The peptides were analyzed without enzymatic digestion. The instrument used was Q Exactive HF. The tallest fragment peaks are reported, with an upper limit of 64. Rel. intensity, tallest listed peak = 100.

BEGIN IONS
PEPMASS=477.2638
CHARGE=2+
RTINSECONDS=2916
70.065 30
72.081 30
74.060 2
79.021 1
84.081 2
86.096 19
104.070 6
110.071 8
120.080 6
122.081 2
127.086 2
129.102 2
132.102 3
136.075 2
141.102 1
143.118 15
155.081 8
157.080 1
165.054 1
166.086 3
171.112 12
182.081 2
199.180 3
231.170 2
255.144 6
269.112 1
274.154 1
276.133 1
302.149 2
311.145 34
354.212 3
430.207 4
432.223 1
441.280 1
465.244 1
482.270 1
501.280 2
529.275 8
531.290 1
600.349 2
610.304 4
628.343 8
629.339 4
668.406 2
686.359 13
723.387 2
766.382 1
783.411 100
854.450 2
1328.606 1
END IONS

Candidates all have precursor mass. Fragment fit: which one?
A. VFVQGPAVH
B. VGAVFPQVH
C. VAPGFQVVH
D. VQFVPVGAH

C
For the b and y ions, the match counts are 4 for A, 2 for B, 8 for C and 1 for D.

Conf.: 0.99
Assignments: Imm-P at 70.065 | Imm-V at 72.081 | Imm-H at 110.071 | Imm-F at 120.080 | PG-CO internal at 127.086 | a2 at 143.118 | PG internal at 155.081 | b2 at 171.112 | y2 at 255.144 | FQ internal at 276.133 | PGF internal at 302.149 | y3 at 354.212 | PGFQ internal at 430.207 | GFQV internal at 432.223 | y4-NH3 at 465.244 | y4 at 482.270 | PGFQV internal at 529.275 | PGFQVV internal at 628.343 | y5 at 629.339 | y6 at 686.359 | y7-NH3 at 766.382 | y7 at 783.411 | y8 at 854.450